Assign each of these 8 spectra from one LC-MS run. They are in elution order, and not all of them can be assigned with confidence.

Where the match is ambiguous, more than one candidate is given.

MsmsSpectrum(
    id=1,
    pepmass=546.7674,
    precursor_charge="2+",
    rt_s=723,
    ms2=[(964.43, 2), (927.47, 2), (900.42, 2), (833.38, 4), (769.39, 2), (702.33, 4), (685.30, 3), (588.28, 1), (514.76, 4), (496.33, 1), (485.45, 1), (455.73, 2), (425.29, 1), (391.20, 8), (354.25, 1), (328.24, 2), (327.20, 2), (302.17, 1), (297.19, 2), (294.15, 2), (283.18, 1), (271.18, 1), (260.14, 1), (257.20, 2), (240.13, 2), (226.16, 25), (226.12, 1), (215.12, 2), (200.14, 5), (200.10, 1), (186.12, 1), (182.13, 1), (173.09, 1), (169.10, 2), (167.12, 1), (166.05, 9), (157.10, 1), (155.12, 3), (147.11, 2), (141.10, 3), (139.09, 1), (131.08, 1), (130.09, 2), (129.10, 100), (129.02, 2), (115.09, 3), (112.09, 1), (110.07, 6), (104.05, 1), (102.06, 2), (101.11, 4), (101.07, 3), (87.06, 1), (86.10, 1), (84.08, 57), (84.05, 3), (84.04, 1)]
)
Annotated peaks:
m/z 84.05: E-H2O immonium
m/z 84.08: K-NH3 immonium
m/z 87.06: N immonium
m/z 101.07: Q immonium
m/z 101.11: a1
m/z 102.06: E immonium
m/z 104.05: M immonium
m/z 166.05: y1
m/z 260.14: b2
m/z 294.15: y2
m/z 327.20: y3-CH4SO
m/z 391.20: y3
m/z 455.73: b8-NH3++
m/z 514.76: prec-CH4SO++
m/z 588.28: b5
m/z 685.30: b6-NH3
m/z 702.33: b6
m/z 769.39: y7-CH4SO
m/z 833.38: y7
m/z 900.42: y8-CH4SO
m/z 927.47: b8
m/z 964.43: y8
Candidate sequences: {"KMAQENPKM(ox)": 0.90}
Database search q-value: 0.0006
Order not fixed by the main ion series: A3-E5

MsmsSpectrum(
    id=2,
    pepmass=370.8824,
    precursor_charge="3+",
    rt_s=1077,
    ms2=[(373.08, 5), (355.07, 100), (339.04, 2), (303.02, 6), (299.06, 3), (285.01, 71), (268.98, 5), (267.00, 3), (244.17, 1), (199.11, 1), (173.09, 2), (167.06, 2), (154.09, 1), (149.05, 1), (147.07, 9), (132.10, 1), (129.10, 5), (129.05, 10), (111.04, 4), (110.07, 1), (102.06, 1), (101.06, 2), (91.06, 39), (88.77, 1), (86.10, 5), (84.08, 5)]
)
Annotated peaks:
m/z 84.08: K-NH3 immonium
m/z 86.10: L/I immonium
m/z 102.06: E immonium
m/z 110.07: H immonium
m/z 132.10: y1
m/z 173.09: a2
Candidate sequences: {"AEISKHAKNL": 0.45}

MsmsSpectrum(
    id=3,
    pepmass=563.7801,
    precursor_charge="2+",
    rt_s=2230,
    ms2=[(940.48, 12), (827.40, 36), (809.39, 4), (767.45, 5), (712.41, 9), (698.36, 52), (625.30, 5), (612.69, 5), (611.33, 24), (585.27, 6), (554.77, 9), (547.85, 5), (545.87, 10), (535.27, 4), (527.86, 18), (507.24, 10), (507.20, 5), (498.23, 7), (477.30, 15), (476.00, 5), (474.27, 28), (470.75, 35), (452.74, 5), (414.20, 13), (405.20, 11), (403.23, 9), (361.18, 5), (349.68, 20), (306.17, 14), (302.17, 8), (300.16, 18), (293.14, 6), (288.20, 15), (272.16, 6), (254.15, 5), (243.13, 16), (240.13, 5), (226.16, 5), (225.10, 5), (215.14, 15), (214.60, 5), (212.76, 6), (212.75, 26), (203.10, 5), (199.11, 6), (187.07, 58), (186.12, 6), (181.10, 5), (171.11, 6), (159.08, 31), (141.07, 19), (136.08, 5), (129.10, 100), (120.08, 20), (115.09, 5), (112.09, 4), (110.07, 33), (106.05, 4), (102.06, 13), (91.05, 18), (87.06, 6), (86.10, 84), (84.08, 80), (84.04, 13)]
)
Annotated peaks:
m/z 84.04: E-H2O immonium
m/z 86.10: L/I immonium
m/z 102.06: E immonium
m/z 110.07: H immonium
m/z 112.09: R-NH3 immonium
m/z 159.08: a2
m/z 187.07: b2
m/z 215.14: int EL-CO
m/z 225.10: int SH
m/z 243.13: int EL
m/z 272.16: a3
m/z 288.20: y2
m/z 300.16: b3
m/z 306.17: y5++
m/z 349.68: y6++
m/z 403.23: y3
m/z 405.20: y7-H2O++
m/z 414.20: y7++
m/z 470.75: y8++
m/z 474.27: y4
m/z 498.23: b9++
m/z 535.27: y9++
m/z 554.77: prec-H2O++
m/z 611.33: y5
m/z 698.36: y6
m/z 809.39: y7-H2O
m/z 827.40: y7
m/z 940.48: y8
Candidate sequences: {"GELESHADRL": 0.99}
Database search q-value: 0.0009
Order not fixed by the main ion series: none

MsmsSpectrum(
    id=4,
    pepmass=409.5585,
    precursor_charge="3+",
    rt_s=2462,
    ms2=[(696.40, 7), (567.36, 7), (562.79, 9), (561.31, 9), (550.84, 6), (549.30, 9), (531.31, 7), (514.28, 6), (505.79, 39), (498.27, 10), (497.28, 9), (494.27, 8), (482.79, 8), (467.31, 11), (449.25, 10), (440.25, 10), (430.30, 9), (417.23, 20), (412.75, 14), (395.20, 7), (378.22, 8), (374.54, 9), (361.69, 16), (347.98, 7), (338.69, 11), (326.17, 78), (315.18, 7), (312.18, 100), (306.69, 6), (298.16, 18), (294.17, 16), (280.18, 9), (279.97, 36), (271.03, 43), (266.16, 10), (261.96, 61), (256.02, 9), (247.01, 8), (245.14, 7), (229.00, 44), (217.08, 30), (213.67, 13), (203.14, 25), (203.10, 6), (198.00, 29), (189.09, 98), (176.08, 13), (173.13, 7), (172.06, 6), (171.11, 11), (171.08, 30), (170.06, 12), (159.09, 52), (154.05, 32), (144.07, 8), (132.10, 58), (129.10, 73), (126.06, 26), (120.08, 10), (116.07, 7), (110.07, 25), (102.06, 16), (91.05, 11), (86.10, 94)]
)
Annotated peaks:
m/z 86.10: L/I immonium
m/z 102.06: E immonium
m/z 110.07: H immonium
m/z 132.10: y1
m/z 159.09: W immonium
m/z 189.09: a2
m/z 203.14: y2
m/z 217.08: b2
m/z 395.20: int KEH
m/z 412.75: y7++
m/z 430.30: y4
m/z 494.27: int EHKV
m/z 497.28: y8-NH3++
m/z 505.79: y8++
m/z 561.31: y9-H2O++
m/z 567.36: y5
m/z 696.40: y6
Candidate sequences: {"SEWKEHKVAL": 0.99}
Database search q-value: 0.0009
Order not fixed by the main ion series: S1-E2, K7-V8

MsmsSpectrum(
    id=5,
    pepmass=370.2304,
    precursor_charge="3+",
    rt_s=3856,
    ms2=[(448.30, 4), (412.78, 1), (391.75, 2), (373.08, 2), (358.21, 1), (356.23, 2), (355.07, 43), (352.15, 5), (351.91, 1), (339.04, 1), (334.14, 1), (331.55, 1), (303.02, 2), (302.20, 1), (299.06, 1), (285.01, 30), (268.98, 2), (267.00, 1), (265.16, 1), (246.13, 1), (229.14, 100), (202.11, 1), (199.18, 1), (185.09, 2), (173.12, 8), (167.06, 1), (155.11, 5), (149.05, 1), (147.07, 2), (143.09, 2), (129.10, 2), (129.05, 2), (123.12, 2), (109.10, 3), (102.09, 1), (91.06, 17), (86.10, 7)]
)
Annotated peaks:
m/z 86.10: L/I immonium
m/z 199.18: a2
Candidate sequences: {"LLVEHALSKV": 0.60}

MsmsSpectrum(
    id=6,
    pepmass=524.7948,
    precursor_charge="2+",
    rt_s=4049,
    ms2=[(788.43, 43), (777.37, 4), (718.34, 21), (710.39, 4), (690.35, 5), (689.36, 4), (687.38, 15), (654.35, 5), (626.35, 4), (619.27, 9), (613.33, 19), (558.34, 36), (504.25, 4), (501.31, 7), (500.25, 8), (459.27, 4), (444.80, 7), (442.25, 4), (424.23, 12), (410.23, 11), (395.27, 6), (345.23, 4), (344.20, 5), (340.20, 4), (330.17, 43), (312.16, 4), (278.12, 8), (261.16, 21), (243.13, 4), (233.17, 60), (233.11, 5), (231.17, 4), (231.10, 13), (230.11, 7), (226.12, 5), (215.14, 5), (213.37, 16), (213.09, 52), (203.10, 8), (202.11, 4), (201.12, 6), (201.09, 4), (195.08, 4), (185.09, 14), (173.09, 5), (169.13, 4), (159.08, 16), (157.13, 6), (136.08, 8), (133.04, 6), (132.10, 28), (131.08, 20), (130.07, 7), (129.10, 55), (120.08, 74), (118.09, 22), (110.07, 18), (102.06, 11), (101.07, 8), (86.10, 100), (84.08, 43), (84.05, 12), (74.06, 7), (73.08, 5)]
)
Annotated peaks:
m/z 74.06: T immonium
m/z 84.05: E-H2O immonium
m/z 86.10: L/I immonium
m/z 102.06: E immonium
m/z 118.09: y1
m/z 120.08: F immonium
m/z 233.17: a2
m/z 261.16: b2
m/z 344.20: y7++
m/z 345.23: y3
m/z 442.25: y9-H2O++
m/z 501.31: y5
m/z 558.34: y6
m/z 687.38: y7
m/z 788.43: y8
Candidate sequences: {"FLTEGGVARV": 0.99}
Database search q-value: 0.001
Order not fixed by the main ion series: F1-L2, G6-V7, A8-R9

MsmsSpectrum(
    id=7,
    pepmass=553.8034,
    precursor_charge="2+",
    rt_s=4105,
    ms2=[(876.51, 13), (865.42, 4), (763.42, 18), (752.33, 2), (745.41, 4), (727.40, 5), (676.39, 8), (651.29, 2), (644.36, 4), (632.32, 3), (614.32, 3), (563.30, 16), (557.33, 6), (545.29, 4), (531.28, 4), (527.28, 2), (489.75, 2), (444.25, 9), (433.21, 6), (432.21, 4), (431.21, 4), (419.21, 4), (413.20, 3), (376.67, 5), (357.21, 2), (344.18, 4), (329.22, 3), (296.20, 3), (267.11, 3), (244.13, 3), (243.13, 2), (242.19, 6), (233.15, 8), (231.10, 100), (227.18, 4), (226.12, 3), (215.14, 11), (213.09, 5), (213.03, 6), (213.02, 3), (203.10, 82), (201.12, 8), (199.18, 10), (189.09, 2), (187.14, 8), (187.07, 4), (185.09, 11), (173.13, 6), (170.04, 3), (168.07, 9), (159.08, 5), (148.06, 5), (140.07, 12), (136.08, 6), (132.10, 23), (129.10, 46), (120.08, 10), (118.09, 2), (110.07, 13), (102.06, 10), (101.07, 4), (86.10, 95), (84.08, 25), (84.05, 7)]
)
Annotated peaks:
m/z 84.05: E-H2O immonium
m/z 84.08: K-NH3 immonium
m/z 86.10: L/I immonium
m/z 102.06: E immonium
m/z 132.10: y1
m/z 173.13: int IS-CO
m/z 189.09: int ST
m/z 201.12: int IS
m/z 203.10: a2
m/z 213.09: b2-H2O
m/z 215.14: y2-H2O
m/z 231.10: b2
m/z 233.15: y2
m/z 242.19: int LK
m/z 243.13: int EI
m/z 244.13: int KD
m/z 329.22: int SLK
m/z 344.18: b3
m/z 357.21: int LKD
m/z 413.20: b4-H2O
m/z 431.21: b4
m/z 432.21: int KDST
m/z 444.25: int SLKD
m/z 545.29: prec-NH3++
m/z 563.30: y5
m/z 676.39: y6
m/z 745.41: y7-H2O
m/z 763.42: y7
m/z 876.51: y8
Candidate sequences: {"TEISLKDSTL": 0.99}
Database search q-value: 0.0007
Order not fixed by the main ion series: T1-E2, K6-S8

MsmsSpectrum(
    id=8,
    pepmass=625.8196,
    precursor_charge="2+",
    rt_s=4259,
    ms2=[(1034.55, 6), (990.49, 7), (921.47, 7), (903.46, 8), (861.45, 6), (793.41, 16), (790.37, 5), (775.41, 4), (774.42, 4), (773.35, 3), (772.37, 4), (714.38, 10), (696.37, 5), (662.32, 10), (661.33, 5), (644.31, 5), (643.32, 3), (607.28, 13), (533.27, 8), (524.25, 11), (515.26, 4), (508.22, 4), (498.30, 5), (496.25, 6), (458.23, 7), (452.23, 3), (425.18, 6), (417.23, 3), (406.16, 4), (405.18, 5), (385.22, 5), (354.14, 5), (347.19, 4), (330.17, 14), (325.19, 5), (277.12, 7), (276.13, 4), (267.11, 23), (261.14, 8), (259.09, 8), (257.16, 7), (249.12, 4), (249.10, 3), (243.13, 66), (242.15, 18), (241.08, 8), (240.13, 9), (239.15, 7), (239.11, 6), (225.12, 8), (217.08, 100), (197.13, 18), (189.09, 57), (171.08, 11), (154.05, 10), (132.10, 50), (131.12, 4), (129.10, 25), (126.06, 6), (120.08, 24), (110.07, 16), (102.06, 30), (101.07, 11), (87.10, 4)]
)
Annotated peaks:
m/z 101.07: Q immonium
m/z 102.06: E immonium
m/z 120.08: F immonium
m/z 132.10: y1
m/z 189.09: a2
m/z 217.08: b2
m/z 241.08: int EE-H2O
m/z 242.15: int IQ
m/z 243.13: y2-H2O
m/z 249.12: int FE-CO
m/z 257.16: int QK
m/z 259.09: int EE
m/z 261.14: y2
m/z 276.13: int QF
m/z 277.12: int FE
m/z 330.17: b3
m/z 385.22: int QKQ
m/z 405.18: int QFE
m/z 406.16: int FEE
m/z 452.23: y7-H2O++
m/z 458.23: b4
m/z 498.30: int IQKQ
m/z 533.27: int KQFE
m/z 696.37: b6-H2O
m/z 714.38: b6
m/z 775.41: y6-H2O
m/z 793.41: y6
m/z 861.45: b7
m/z 903.46: y7-H2O
m/z 921.47: y7
m/z 990.49: b8
m/z 1034.55: y8
Candidate sequences: {"SEIQKQFEEL": 0.99}
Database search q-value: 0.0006
Order not fixed by the main ion series: S1-E2, K5-Q6

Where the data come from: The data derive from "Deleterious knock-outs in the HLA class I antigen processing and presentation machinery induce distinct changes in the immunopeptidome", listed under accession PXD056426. Biological source: Homo sapiens. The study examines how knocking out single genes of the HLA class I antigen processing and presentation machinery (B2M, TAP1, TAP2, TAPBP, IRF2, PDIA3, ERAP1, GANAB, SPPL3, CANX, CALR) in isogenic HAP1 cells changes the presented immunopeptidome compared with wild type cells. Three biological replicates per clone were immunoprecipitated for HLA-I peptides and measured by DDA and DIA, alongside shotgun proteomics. Sample details: strain: HAP1; material: cultured cells; extract: HLA class I immunopeptides (W6/32 immunoprecipitation). No enzymatic digestion preceded the measurement of these peptides. Precursors were fragmented using HCD; instrument: Q Exactive HF.